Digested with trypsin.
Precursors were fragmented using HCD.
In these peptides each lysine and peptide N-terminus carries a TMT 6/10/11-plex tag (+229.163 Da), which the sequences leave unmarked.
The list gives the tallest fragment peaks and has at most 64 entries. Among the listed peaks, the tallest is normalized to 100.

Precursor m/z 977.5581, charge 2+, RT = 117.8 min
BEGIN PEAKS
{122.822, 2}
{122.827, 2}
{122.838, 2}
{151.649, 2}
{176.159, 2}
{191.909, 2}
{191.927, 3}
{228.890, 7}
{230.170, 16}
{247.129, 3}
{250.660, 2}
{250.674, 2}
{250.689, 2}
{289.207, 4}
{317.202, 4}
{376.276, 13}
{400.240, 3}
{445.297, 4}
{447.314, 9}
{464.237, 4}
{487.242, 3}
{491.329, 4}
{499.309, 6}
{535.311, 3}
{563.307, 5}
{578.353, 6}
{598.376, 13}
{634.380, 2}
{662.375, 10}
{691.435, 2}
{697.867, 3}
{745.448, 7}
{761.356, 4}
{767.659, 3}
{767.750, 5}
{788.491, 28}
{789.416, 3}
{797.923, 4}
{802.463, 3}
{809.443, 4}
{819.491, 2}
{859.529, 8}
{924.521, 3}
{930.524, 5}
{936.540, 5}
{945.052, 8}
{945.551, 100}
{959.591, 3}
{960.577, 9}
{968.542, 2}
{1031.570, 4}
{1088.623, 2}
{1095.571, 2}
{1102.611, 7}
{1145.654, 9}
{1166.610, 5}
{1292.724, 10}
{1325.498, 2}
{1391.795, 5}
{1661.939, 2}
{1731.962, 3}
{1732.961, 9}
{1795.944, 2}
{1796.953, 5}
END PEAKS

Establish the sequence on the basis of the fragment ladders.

Neutral precursor mass: 1953.102 Da, from m/z 977.5581 at charge 2+.

With water plus a proton (19.018) as the starting point, the y ladder from the C-terminus reads:
y1 376.276: +357.258 = K(+229.16)
y2 447.314: +71.038 = A
y3 578.353: +131.039 = M
y4 691.435: +113.082 = L/I
y5 788.491: +97.056 = P
y6 859.529: +71.038 = A
y7 960.577: +101.048 = T
y9 1145.654: +185.077 = a gap that fits A + N, or G + Q (order open)
y10 1292.724: +147.070 = F
y11 1391.795: +99.071 = V
The last y ion falls 562.31 short of MH+, which corresponds to a gap that fits F + W, after taking off the terminal +229.16 (order open)

Take a proton (1.007) as the start and read the b series from the N-terminus:
b1 317.202: +316.195 = S with the terminal +229.16
b2 464.237: +147.035 = M(+15.99)
b3 563.307: +99.070 = V
b4 662.375: +99.068 = V
b5 809.443: +147.068 = F
b 1095.571: +286.128 = an unresolved gap
b 1166.610: +71.039 = A

What the steps support is SM[Oxidation]VVF<185.077>TAPLMAK; they leave the rest open. I and L are not distinguished.

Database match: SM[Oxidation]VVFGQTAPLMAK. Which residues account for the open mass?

Gap 185.077 -> GQ (185.080)
Whole peptide: calculated 1953.083 Da, measured 1953.102.

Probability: 0.90
Interpreted peaks: tag ion (230.17); a1+ (289.21); b1+ (317.20); y1+ (376.28); b2-CH4SO+ (400.24); y2+ (447.31); b2+ (464.24); b3-CH4SO+ (499.31); a3+ (535.31); b3+ (563.31); y3+ (578.35); b4-CH4SO+ (598.38); a4+ (634.38); b4+ (662.38); y4+ (691.44); b5-CH4SO+ (745.45); y5+ (788.49); b6-CH4SO+ (802.46); b5+ (809.44); y6+ (859.53); b7-CH4SO+ (930.52); parent-CH4SO++ (945.55); y7+ (960.58); parent-H2O++ (968.54); b8-CH4SO+ (1031.57); b8+ (1095.57); b9-CH4SO+ (1102.61); y9+ (1145.65); b9+ (1166.61); y10+ (1292.72); y11+ (1391.80)